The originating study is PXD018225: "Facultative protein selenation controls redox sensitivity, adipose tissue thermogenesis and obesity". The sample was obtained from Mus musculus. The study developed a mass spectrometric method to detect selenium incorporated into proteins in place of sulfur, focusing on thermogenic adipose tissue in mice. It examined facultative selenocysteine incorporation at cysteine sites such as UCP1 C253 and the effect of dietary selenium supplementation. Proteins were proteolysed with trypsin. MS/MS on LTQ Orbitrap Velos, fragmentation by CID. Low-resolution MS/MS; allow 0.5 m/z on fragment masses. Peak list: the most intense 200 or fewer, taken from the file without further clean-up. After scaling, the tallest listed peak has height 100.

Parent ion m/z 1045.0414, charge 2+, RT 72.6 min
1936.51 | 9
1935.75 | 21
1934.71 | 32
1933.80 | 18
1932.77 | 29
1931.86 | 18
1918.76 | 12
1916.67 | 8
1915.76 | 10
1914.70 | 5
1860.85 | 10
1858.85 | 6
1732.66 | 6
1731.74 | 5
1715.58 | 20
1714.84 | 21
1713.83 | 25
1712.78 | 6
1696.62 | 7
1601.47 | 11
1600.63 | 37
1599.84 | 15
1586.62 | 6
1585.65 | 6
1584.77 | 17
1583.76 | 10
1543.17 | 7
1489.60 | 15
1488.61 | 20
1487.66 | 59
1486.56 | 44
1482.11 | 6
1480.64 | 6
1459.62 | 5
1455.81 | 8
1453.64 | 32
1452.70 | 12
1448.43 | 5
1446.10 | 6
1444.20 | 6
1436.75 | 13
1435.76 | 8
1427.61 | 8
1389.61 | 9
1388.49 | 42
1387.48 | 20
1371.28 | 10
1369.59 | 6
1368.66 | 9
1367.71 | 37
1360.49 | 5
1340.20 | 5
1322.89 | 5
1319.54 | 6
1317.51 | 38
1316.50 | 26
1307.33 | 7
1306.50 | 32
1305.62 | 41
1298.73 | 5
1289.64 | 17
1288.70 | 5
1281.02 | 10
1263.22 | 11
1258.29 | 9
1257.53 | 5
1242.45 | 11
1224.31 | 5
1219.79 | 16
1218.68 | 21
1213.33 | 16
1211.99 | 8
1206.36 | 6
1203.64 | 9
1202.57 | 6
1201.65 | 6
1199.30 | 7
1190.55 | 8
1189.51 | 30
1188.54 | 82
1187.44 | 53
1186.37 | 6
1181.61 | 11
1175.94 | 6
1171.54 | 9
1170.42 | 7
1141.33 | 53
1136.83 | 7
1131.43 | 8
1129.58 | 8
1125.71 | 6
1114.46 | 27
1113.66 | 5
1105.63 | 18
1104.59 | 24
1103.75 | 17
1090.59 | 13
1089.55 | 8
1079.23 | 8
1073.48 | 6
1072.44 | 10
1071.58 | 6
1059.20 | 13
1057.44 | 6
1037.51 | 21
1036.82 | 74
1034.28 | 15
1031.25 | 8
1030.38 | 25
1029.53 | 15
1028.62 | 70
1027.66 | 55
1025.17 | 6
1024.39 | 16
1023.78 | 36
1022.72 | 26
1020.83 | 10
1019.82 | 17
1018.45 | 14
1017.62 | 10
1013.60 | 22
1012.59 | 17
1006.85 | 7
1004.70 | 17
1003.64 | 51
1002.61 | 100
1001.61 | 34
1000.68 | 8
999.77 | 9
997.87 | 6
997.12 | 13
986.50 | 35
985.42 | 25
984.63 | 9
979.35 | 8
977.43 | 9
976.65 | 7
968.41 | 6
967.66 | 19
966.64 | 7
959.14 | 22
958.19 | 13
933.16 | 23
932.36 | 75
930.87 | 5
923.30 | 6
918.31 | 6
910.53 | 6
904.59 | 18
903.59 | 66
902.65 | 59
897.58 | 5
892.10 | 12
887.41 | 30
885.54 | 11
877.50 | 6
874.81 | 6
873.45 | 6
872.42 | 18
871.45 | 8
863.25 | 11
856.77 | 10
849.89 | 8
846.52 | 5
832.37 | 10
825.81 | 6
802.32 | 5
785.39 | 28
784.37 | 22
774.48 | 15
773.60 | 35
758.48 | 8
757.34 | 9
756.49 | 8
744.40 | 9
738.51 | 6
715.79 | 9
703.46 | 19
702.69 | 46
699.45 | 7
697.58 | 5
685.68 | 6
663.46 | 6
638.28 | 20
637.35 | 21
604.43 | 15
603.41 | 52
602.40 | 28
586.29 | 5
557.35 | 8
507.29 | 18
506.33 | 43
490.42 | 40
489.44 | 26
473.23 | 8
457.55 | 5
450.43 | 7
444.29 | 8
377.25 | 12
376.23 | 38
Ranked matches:
1) [TMT6plex]-FEMFSNSDEAVINK[TMT6plex]: very high
Mods: a TMT 6/10/11-plex tag on the N-terminus and a TMT 6/10/11-plex tag on K14 | Elemental formula: C87[13C]8H147N19[15N]2O29S | Monoisotopic mass: 2088.0603 Da | Precursor error: +3.8 ppm | Backbone bonds with an ion: 13 of 13 | Source protein: F-box/LRR-repeat protein 20 (Fbxl20, Q9CZV8) | Residues: 13-26 | Organism: Mus musculus | Order not fixed by the main ion series: none
What each peak is:
* 902.65 = y(6)
* 1187.44 = b(8)
* 603.41 = y(3)
* 702.69 = y(4)
* 1486.56 = b(11)
* 506.33 = b(2)
* 1305.62 = y(10)
* 490.42 = y(2)
* 376.23 = y(1)
* 773.60 = y(5)
* 1306.50 = y(10) isotope
* 1316.50 = b(9)
* 985.42 = b(6)
* 1713.83 = b(13)
* 1104.59 = y(8)
* 784.37 = b(4)
* 1218.68 = y(9)
* 637.35 = b(3)
* 1714.84 = b(13) isotope
* 1387.48 = b(10)
* 1105.63 = y(8) isotope
* 507.29 = b(2) isotope
* 1219.79 = y(9) isotope
* 604.43 = y(3) isotope
* 774.48 = y(5) isotope
* 1599.84 = b(12)
* 1452.70 = y(11)
* 885.54 = y(6)-NH3
* 1017.62 = y(7)
* 1072.44 = b(7)
* 1583.76 = y(12)
* 1435.76 = y(11)-NH3
* 871.45 = b(5)
* 1170.42 = b(8)-NH3
* 1073.48 = b(7) isotope
* 968.41 = b(6)-NH3
* 1201.65 = y(9)-NH3
* 1712.78 = y(13)